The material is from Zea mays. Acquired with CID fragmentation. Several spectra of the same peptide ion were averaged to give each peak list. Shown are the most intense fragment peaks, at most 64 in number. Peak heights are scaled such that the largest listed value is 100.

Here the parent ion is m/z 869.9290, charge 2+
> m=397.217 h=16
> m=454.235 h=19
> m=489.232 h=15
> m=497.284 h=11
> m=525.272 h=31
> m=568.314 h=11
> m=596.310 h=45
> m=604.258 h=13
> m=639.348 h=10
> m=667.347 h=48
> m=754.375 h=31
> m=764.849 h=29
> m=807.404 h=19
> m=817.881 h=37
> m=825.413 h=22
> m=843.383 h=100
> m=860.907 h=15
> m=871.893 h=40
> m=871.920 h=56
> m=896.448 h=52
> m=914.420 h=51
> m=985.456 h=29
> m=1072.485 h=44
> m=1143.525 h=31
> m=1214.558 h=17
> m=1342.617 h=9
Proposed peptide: PLWGAAASAAPAADGDAAR
Assignment confidence: very high
Not ruled out: none close
Modifications: none | Monoisotopic mass: 1737.8434 Da | Share of listed intensity explained: 83% | Backbone bonds with an ion: 11 of 18 | Order taken from the database: P1-L2, P11-A13, G15-R19
Peak assignments: 489.232 [y5] | 604.258 [y6] | 843.383 [y9] | 914.420 [y10] | 985.456 [y11] | 1072.485 [y12] | 1143.525 [y13] | 1214.558 [y14] | 1342.617 [y16] | 764.849 [y17^2] | 397.217 [b3] | 454.235 [b4] | 525.272 [b5] | 596.310 [b6] | 667.347 [b7] | 754.375 [b8] | 825.413 [b9] | 896.448 [b10] | 807.404 [b9-H2O] | 497.284 [a5] | 568.314 [a6] | 639.348 [a7] | 860.907 [precursor-H2O^2]